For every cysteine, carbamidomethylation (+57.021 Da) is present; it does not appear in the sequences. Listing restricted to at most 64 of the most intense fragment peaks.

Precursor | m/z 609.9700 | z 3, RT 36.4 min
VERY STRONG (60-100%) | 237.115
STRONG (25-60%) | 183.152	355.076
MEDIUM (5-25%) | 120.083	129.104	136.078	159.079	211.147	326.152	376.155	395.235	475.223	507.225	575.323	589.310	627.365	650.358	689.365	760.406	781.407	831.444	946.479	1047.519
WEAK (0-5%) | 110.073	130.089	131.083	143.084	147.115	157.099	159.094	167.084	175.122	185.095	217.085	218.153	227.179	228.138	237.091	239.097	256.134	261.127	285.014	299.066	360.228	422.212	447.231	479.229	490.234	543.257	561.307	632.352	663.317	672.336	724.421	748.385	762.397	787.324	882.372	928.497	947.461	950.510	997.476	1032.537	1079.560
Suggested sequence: PLPSPSAMTDAANSQAAAK (90%)
Modifications: none
Bond coverage: 12 of 18
Protein's organism: Homo sapiens
Precursor neutral mass: 1826.888 Da
Fragment matches:
y1 147.115
y2 218.153
y4 360.228
y6 575.323
y7 689.365
y8 760.406
y9 831.444
y10 946.479
y11 1047.519
b2 211.147
b4 395.235
b7 650.358
b8 781.407
b10 997.476
y1-H2O 129.104
y1-NH3 130.089
y7-NH3 672.336
b6-H2O 561.307
b7-H2O 632.352
a2 183.152
internal PSA 256.134

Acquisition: Sample organism: Homo sapiens. These are HCD spectra.